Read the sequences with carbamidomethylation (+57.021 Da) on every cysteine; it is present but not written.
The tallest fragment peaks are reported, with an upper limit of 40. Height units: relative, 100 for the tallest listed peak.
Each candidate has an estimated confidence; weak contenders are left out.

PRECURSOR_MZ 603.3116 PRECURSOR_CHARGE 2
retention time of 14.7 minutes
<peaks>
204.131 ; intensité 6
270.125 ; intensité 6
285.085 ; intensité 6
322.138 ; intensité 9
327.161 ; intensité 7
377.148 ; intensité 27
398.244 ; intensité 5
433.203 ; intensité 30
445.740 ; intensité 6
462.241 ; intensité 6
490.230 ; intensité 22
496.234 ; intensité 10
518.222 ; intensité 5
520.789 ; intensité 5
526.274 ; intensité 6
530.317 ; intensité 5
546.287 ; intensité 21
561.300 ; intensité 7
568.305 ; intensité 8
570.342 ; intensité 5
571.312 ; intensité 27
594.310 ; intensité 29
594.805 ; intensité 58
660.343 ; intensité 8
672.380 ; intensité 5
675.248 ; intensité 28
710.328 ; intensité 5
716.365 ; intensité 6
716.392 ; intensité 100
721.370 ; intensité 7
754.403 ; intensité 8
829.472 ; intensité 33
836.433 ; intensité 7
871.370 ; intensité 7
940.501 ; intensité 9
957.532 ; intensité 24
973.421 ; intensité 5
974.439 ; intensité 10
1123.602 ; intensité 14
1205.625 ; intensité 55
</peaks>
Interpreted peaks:
204.131: y2 +GK
433.203: y4 +ND
546.287: y5 +L
716.392: y7 +GL
829.472: y8 +L
957.532: y9 +Q
377.148: b3 +M[+15.9949]TQ
490.230: b4 +L
660.343: b6 +GL
940.501: y9-NH3
520.789: y10-H2O(2+)
571.312: precursor-CH4SO(2+)
594.310: precursor-H2O(2+)
594.805: precursor-NH3(2+)
Likeliest peptide: M[+15.9949]TQLGLLNDGK
Conf.: 99%
Modified residues: oxidation on M1; Formula: C50H88N14O18S; Mass error: -2.9 ppm; Bonds covered: 6 of 10; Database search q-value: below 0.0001; Protein's organism: Saccharomyces cerevisiae; Neutral mass: 1204.609 Da

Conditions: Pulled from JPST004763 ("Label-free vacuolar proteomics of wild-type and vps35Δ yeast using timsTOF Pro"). Derived from Saccharomyces cerevisiae. The sample: strain: BY4741; material: isolated vacuoles; genotype: vps35 deletion; time: stationary phase. Protein cleavage by trypsin. The instrument was timsTOF Pro.